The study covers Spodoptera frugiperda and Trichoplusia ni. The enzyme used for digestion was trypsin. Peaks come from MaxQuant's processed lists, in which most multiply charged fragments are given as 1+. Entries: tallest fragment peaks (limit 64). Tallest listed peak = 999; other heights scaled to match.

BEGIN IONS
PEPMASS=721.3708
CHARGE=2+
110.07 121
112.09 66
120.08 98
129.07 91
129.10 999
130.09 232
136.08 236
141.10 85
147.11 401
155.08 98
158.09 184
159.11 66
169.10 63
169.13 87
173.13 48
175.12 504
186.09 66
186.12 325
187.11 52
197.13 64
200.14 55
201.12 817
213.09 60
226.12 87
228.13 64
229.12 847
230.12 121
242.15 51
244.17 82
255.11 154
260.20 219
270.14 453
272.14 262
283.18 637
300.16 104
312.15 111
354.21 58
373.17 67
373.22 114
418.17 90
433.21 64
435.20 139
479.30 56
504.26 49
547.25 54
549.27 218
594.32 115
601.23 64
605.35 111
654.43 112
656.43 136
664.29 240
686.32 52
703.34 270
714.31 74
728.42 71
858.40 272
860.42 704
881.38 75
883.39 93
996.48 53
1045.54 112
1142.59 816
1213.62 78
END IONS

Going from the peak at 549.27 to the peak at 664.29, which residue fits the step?
That is a gap of 115.02, so it matches aspartate (D) (residue mass 115.03).

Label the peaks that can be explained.
129.10 [y1-H2O]; 229.12 [b2]; 201.12 [a2]; 1142.59 [y10]; 860.42 [y7]; 283.18 [int PGK]; 147.11 [y1]; 664.29 [y5]; 130.09 [y1-NH3]; 260.20 [y2]; 549.27 [y4]; 594.32 [int PGKPVD]; 1045.54 [y9]; 312.15 [int PVD]; 300.16 [b3]; 226.12 [int APG]; 1213.62 [y11]; 714.31 [int PVDC[+57.0215]EI]; 601.23 [int PVDC[+57.0215]E]; 354.21 [int APGK]; 479.30 [int PGKPV]

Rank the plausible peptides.
DLAPGKPVDC[+57.0215]EIK
P(correct): 0.99

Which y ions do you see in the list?
y1, y2, y4, y5, y7, y9, y10 and y11.

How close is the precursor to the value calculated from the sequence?
From the calculated m/z, 721.3714, an error of -0.8 ppm follows.

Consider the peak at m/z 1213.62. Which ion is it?
m/z 1213.62: y11, the last 11 residues (APGKPVDCEIK), charge 1+.

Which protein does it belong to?
Aconitate hydratase, mitochondrial (LOC118264042, A0A9R0CX38, Spodoptera frugiperda), residues 737 to 749.